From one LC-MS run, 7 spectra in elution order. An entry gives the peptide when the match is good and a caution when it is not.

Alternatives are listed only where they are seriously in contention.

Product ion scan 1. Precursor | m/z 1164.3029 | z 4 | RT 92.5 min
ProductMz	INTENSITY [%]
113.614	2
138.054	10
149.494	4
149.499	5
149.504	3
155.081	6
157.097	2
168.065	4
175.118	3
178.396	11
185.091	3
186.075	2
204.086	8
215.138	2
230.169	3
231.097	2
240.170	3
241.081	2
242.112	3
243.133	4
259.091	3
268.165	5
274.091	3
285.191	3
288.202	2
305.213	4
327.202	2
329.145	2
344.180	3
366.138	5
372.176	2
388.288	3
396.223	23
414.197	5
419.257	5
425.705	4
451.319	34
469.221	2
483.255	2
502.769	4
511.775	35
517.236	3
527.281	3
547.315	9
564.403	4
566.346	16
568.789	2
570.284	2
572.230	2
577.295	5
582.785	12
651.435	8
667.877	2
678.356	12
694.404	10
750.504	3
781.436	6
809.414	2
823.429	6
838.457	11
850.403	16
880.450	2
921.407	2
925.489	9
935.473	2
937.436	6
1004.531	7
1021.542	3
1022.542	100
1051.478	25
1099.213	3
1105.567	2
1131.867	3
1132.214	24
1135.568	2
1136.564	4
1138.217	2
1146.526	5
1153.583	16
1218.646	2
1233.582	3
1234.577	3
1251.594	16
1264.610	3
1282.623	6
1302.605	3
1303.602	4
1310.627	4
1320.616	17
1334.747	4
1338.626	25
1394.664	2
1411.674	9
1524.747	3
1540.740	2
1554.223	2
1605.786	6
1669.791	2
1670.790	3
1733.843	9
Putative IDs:
1. [TMTpro]-NQMGDSNISSPGLQPS[Phospho]TQLSNLGSTETLEEMPSGSQDK[TMTpro] as its M+1 isotope 0.25
2. [TMTpro]-NQMGDSNISSPGLQPSTQLSNLGS[Phospho]TETLEEMPSGSQDK[TMTpro] as its M+1 isotope 0.25
3. [TMTpro]-NQMGDSNISSPGLQPSTQLS[Phospho]NLGSTETLEEMPSGSQDK[TMTpro] as its M+1 isotope 0.25
4. [TMTpro]-NQMGDSNISSPGLQPSTQLSNLGST[Phospho]ETLEEMPSGSQDK[TMTpro] as its M+1 isotope 0.10
5. something else 0.15
Annotated peaks, assuming the first:
155.08	int. PG
157.10	int. SP-CO
185.09	int. SP
215.14	int. TL
231.10	int. TE
241.08	int. EE-H2O
242.11	int. SPG
243.13	int. LE
259.09	int. EE
268.17	int. PGL
305.21	whole tag
329.15	int. SSPG
344.18	int. ETL
372.18	int. LEE
396.22	int. PGLQ
419.26	b1
451.32	y1
502.77	y7-H2O++
511.78	y7++
547.32	b2
566.35	y2
572.23	int. PSGSQD
577.30	y8++
678.36	b3
694.40	y3
781.44	y4
838.46	y5
850.40	b5
925.49	y6
937.44	b6
1004.53	y7-H2O
1022.54	y7
1051.48	b7
1135.57	y8-H2O
1136.56	y8-NH3
1153.58	y8
1233.58	b9-H2O
1234.58	b9-NH3
1251.59	b9
1264.61	y9-H2O
1282.62	y9
1310.63	a10
1320.62	b10-H2O
1338.63	b10
1411.67	y10
1524.75	y11
1605.79	b13
1733.84	b14

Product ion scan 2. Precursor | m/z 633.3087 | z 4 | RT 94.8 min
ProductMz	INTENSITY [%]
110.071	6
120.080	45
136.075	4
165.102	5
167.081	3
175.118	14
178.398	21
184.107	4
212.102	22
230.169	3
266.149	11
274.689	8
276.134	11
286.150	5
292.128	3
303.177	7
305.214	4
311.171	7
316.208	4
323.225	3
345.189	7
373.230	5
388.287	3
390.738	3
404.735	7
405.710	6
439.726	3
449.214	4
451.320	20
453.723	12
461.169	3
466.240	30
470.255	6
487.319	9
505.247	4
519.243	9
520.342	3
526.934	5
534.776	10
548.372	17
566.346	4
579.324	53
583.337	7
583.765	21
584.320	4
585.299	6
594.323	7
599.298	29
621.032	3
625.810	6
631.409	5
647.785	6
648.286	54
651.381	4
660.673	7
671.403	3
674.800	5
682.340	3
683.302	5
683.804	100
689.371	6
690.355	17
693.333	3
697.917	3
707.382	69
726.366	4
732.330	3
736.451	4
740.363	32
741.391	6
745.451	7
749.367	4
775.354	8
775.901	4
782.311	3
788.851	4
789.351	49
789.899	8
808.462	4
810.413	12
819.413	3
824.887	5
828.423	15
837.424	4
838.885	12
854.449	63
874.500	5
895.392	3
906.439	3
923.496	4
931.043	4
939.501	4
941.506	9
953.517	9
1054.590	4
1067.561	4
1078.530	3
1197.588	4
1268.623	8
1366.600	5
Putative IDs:
1. [TMTpro]-S[Phospho]LPSHMEEAPNVFQLYQR 0.95
Annotated peaks:
110.07	immonium H
120.08	immonium F
136.08	immonium Y
175.12	y1
184.11	int. PN-CO
212.10	int. PN
276.13	int. FQ
286.15	y2-NH3
292.13	int. YQ
303.18	y2
305.21	whole tag
311.17	int. PNV
404.74	b5-H3PO4++
449.21	y3-NH3
453.72	b5++
461.17	int. MEEA
466.24	y3
470.26	b6-H3PO4++
487.32	b2-H3PO4
519.24	b6++
534.78	b7-H3PO4++
579.32	y4
583.77	b7++
585.30	b2
599.30	b8-H3PO4++
648.29	b8++
671.40	b4-H3PO4
674.80	b9-H2O++
683.80	b9++
690.36	y5-NH3
707.38	y5
732.33	b10++
740.36	b11-H3PO4++
789.35	b11++
789.90	b12-H3PO4++
808.46	b5-H3PO4
837.42	y6-NH3
838.89	b12++
854.45	y6
906.44	b5
939.50	b6-H3PO4
953.52	y7
1067.56	y8
1197.59	b8-H3PO4
1268.62	b9-H3PO4
1366.60	b9

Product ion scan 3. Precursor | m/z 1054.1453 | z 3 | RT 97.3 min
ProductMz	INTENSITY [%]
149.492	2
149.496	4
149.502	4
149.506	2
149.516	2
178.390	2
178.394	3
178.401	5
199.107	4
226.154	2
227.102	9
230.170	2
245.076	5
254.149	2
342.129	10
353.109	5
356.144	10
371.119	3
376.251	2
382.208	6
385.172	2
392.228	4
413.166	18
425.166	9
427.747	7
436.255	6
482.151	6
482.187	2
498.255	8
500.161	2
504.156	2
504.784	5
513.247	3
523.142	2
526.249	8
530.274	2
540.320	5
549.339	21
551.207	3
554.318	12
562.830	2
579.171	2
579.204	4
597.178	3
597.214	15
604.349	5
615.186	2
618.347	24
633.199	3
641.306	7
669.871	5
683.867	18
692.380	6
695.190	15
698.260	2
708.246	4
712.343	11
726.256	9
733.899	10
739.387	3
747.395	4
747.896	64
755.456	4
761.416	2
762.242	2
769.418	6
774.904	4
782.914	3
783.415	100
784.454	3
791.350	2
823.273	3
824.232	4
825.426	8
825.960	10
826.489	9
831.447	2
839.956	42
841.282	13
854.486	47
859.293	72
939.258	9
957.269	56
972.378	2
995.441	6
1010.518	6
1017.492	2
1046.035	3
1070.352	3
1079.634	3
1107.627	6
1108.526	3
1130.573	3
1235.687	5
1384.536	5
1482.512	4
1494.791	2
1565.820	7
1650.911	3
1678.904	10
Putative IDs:
1. [TMTpro]-MLPHAPGVQMQAIPEDAIPEES[Phospho]GDED 0.99
Annotated peaks:
199.11	int. PE-CO
227.10	int. PE
245.08	y2-H2O
254.15	int. PGV
342.13	int. PED
356.14	int. PEE
382.21	int. PGVQ
392.23	b4++
413.17	int. PEDA
427.75	b5++
436.26	b1
504.16	y5-H3PO4
504.78	b7++
513.25	int. PGVQM
523.14	int. PEES[Phospho]
526.25	int. PEDAI
549.34	b2
554.32	b8++
618.35	b9++
633.20	y6-H3PO4
641.31	int. PGVQMQ
683.87	b10++
695.19	int. PEES[Phospho]GD
739.39	b11-NH3++
747.90	b11++
762.24	y7-H3PO4
774.90	b12-NH3++
783.42	b12++
826.49	a5
831.45	b13-NH3++
839.96	b13++
854.49	b5
859.29	y8-H3PO4
939.26	y8-H2O
957.27	y8
972.38	y9-H3PO4
1010.52	b16++
1046.04	b17++
1070.35	y9
1079.63	a8
1107.63	b8
1235.69	b9
1384.54	y13-H3PO4
1482.51	y13
1494.79	b11
1565.82	b12
1650.91	a13
1678.90	b13

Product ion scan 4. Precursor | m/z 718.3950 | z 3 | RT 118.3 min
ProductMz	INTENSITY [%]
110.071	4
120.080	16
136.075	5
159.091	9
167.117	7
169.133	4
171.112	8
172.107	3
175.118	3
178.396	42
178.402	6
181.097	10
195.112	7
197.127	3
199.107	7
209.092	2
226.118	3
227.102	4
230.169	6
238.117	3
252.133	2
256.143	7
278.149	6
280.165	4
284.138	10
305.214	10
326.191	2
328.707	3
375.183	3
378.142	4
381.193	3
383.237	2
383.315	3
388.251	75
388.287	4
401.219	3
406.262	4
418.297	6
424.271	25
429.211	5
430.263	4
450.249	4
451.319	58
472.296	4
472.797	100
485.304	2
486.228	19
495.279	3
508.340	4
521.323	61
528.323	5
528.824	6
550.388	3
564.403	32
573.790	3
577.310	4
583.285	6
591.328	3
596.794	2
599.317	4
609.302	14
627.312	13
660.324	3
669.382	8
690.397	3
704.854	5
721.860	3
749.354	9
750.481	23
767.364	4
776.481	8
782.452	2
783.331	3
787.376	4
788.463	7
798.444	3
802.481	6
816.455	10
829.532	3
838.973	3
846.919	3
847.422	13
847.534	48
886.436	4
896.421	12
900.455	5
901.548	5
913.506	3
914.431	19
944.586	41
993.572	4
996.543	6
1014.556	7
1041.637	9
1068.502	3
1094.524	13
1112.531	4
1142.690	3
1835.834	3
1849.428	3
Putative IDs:
1. [TMTpro]-T[Phospho]PPSFPTPPPWLK[TMTpro] 0.99
Annotated peaks:
120.08	immonium F
159.09	immonium W
167.12	int. PP-CO
171.11	int. PT-CO
181.10	int. PT-H2O
195.11	int. PP
199.11	int. PT
256.14	int. PW-CO
284.14	int. PW
305.21	whole tag
381.19	int. PPW
424.27	y4++
429.21	int. PPSF
451.32	y1
472.80	y5++
485.30	b2-H3PO4
486.23	b1
521.32	y6++
564.40	y2
583.29	b2
591.33	int. PPPWL
627.31	int. PPSFPT
669.38	b4-H3PO4
749.35	b4-H2O
750.48	y3
767.36	b4
816.46	b5-H3PO4
847.53	y4
886.44	a5
896.42	b5-H2O
913.51	b6-H3PO4
914.43	b5
944.59	y5
1014.56	b7-H3PO4
1041.64	y6
1094.52	b7-H2O
1112.53	b7
1142.69	y7

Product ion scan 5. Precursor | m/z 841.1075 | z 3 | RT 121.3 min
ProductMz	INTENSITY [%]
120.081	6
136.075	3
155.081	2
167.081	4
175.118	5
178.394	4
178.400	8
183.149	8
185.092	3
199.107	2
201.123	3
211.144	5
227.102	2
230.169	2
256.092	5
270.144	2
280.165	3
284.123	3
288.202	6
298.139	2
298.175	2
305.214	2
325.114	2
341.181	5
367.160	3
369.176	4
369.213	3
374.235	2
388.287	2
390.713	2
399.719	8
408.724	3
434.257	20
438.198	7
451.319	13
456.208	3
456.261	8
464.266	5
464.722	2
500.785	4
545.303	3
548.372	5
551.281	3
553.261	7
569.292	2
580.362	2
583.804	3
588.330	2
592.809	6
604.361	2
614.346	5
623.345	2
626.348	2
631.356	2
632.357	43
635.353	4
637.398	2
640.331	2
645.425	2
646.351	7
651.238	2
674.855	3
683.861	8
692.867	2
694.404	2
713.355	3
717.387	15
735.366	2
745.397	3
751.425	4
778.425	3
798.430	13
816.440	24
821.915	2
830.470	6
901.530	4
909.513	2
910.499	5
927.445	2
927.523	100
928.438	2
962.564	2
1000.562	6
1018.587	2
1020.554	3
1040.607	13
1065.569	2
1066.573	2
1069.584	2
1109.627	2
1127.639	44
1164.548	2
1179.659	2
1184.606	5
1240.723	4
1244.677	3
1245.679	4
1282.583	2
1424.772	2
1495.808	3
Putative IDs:
1. [TMTpro]-S[Phospho]LQMTFALPEGPLGNEK[TMTpro] as its M+1 isotope 0.50
2. [TMTpro]-SLQMT[Phospho]FALPEGPLGNEK[TMTpro] as its M+1 isotope 0.20
3. something else 0.30
Annotated peaks, assuming the first:
120.08	immonium F
305.21	whole tag
451.32	y1
500.79	y7-H2O++
580.36	y2
694.40	y3
713.36	b3
751.43	y4
1018.59	y7
1065.57	b7-H3PO4
1066.57	b7-H3PO4 isotope
1244.68	y9
1245.68	y9 isotope

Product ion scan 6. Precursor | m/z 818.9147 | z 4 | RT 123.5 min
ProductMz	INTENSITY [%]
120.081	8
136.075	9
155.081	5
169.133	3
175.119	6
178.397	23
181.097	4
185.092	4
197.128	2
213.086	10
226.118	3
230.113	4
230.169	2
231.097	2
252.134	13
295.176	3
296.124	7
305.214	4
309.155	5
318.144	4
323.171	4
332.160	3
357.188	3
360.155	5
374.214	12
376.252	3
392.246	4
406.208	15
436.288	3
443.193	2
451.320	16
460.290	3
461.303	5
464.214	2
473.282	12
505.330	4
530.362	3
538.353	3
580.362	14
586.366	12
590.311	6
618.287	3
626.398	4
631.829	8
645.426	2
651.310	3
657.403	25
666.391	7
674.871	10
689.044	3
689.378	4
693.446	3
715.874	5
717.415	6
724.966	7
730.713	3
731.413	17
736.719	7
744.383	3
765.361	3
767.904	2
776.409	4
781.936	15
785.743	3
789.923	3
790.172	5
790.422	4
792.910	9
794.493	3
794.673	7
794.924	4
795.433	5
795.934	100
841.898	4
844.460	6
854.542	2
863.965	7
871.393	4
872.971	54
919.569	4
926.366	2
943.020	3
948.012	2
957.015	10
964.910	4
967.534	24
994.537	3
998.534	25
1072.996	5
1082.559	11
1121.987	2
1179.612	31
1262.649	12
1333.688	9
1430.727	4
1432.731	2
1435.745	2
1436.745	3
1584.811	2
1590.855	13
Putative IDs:
1. [TMTpro]-SLPIRPC[Carbamidomethyl]YGLEPGPAT[Phospho]PDFYALVAQR 0.99
Annotated peaks:
120.08	immonium F
136.08	immonium Y
155.08	int. PG
175.12	y1
185.09	int. PD-CO
213.09	int. PD
226.12	int. GPA
252.13	int. PGP
305.21	whole tag
323.17	int. PGPA
357.19	y3-NH3
360.16	int. PDF
374.21	y3
392.25	b1
436.29	b5++
473.28	y4
505.33	b2
586.37	y5
590.31	y10++
631.83	y11-H3PO4++
657.40	y6
674.87	b9++
715.87	y13-H3PO4++
731.41	b10++
744.38	y14-H3PO4++
792.91	y15-H3PO4++
795.93	b11++
841.90	y15++
844.46	b12++
854.54	b5-NH3
863.97	b13-H2O++
872.97	b13++
948.01	b15-H2O++
957.02	b15++
967.53	y8
998.53	b16-H3PO4++
1073.00	y19++
1082.56	y9
1179.61	y10
1262.65	y11-H3PO4
1333.69	y12-H3PO4
1430.73	y13-H3PO4
1436.75	b24-H3PO4++
1584.81	y15-H3PO4
1590.86	b11

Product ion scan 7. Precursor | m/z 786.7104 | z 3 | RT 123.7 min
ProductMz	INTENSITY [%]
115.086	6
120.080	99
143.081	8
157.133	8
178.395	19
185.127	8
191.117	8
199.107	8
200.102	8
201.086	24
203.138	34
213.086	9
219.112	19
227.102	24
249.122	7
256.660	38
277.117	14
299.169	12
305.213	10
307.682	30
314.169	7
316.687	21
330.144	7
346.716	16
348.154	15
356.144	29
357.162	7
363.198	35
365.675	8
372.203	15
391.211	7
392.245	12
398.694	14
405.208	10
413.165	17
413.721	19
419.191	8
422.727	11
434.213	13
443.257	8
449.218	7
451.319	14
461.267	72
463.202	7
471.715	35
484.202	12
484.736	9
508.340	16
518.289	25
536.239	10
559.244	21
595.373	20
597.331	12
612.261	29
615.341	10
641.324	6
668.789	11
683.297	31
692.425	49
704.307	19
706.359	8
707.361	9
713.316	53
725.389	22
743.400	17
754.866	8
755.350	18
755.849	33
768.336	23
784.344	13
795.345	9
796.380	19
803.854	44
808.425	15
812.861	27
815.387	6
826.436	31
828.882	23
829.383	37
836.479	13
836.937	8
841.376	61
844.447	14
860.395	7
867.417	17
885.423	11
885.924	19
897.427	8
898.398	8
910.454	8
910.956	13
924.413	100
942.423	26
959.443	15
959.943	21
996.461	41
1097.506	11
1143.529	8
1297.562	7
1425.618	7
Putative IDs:
1. [TMTpro]-SS[Phospho]PGQTPEEGAQALAEFAAL 0.90
Annotated peaks:
120.08	immonium F
185.13	y2-H2O
203.14	y2
305.21	whole tag
314.17	int. LAE
330.14	int. AEF-H2O
348.15	int. AEF
356.14	int. PEE
392.25	b1
413.17	int. PEEG
419.19	int. AEFA
461.27	b2-H3PO4
484.20	int. PEEGA
559.24	b2
612.26	int. PEEGAQ
615.34	b4-H3PO4
713.32	b4
743.40	b5-H3PO4
841.38	b5
844.45	b6-H3PO4
924.41	b6-H2O
942.42	b6
1297.56	b9
1425.62	b11

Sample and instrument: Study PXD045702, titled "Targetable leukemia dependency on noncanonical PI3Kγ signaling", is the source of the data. Sample organism: Homo sapiens. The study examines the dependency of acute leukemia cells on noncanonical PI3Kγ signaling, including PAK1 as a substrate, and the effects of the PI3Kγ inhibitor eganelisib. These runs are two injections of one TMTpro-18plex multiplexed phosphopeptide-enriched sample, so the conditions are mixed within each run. Conditions of this sample: extract: phosphopeptide enrichment (Fe-NTA). The proteins had been digested by trypsin. The instrument in this experiment was Orbitrap Fusion Lumos; ions were fragmented by HCD.